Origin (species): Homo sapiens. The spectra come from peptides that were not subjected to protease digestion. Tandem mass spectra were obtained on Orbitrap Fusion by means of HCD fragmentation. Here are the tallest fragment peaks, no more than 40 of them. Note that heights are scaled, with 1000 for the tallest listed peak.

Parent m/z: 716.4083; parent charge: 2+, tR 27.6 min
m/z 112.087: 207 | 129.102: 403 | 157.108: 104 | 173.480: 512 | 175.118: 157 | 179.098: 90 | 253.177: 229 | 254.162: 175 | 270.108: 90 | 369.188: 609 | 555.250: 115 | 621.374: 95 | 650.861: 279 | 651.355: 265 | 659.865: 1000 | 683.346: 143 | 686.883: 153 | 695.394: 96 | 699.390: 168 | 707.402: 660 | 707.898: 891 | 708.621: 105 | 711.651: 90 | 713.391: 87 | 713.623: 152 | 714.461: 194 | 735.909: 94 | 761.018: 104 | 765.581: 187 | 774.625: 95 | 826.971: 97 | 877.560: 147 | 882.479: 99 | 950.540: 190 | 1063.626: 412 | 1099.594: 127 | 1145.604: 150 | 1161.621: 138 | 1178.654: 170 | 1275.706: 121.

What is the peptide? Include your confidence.
RPDGEKKAYVRL
Est. probability: 99%

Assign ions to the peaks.
707.90 p-NH3++
707.40 p-H2O++
369.19 b3
1063.63 y9
650.86 b11++
112.09 Imm-R-NH3
254.16 b2
1178.65 y10
877.56 y7
683.35 b6
1161.62 y10-NH3
1275.71 y11
555.25 b5
882.48 b8
621.37 y5
270.11 internal PDG